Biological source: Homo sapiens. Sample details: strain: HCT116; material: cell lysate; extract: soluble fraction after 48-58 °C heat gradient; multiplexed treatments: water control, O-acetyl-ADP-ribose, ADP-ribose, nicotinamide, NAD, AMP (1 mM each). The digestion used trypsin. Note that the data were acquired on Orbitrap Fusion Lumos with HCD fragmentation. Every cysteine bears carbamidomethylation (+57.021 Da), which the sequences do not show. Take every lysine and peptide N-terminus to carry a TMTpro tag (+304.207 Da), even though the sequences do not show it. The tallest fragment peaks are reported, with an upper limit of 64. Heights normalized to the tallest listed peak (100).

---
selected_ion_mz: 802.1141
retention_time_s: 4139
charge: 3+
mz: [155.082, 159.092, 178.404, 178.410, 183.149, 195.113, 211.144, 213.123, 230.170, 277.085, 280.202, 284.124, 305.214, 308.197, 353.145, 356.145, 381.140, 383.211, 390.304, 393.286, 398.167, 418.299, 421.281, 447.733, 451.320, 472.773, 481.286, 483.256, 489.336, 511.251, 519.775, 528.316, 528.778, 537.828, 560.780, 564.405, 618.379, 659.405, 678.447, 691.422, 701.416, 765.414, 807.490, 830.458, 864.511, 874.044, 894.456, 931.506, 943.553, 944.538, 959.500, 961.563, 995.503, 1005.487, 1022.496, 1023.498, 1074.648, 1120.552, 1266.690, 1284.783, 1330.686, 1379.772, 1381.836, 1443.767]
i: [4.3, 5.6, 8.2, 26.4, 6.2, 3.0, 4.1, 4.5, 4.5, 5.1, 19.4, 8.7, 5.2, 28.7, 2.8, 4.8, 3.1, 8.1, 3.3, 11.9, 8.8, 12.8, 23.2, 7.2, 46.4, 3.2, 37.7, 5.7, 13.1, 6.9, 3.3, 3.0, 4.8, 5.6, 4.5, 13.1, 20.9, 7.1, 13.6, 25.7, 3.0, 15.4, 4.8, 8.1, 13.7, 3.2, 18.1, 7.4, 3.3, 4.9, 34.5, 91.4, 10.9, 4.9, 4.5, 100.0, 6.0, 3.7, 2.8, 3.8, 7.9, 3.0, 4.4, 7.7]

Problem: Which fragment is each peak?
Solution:
451.320 y1 +K
564.405 y2 +I
678.447 y3 +N
807.490 y4 +E
864.511 y5 +G
961.563 y6 +P
481.286 y6²⁺
1074.648 y7 +L
537.828 y7²⁺
1284.783 y9 +PL
1381.836 y10 +P
691.422 y10²⁺
418.299 b1 +L
489.336 b2 +A
618.379 b3 +E
765.414 b4 +M(+15.99)
894.456 b5 +E
1023.498 b6 +E
1120.552 b7 +P
1330.686 b9 +PL
1443.767 b10 +L
943.553 y6-H2O
944.538 y6-NH3
472.773 y6-NH3²⁺
701.416 b4-CH4SO
830.458 b5-CH4SO
959.500 b6-CH4SO
1005.487 b6-H2O
1266.690 b9-CH4SO
1379.772 b10-CH4SO
390.304 a1
995.503 a6
155.082 internal-PG
183.149 internal-PL-CO
195.113 internal-PP
211.144 internal-PL
277.085 internal-EM(+15.99)
284.124 internal-PGE
308.197 internal-PPL
356.145 internal-EEP
398.167 internal-PGEN
421.281 internal-PPLL
511.251 internal-PGENI
305.214 tag ion

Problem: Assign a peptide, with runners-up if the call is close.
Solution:
1. LAEM(+15.99)EEPPLLPGENIK (confidence 99%)

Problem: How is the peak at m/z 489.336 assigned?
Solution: The ion observed at m/z 489.336 is b2. It represents the first 2 residues (LA), charge 1+.